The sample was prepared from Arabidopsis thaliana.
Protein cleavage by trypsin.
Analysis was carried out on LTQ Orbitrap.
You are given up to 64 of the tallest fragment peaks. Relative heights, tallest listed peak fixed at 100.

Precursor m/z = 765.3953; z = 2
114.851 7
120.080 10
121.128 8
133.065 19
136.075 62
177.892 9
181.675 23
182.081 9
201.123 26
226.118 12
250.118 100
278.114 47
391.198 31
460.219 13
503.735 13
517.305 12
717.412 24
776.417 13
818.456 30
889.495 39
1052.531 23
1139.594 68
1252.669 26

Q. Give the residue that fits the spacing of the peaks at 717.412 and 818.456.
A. The distance between the peaks is 101.044, which fits the residue mass of threonine (T), 101.048.

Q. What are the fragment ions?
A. 136.075 = immonium Y, 201.123 = IS internal, 250.118 = a2, 278.114 = b2, 391.198 = b3, 460.219 = b4-H2O, 517.305 = y4, 717.412 = y6, 818.456 = y7, 889.495 = y8, 1139.594 = y10, 1252.669 = y11

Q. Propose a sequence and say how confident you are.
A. NYISYATSLLQEK
Match confidence: very strong, 99%

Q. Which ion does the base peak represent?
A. The m/z 250.118 peak is a2, meaning the first 2 residues (NY), charge 1+, minus CO.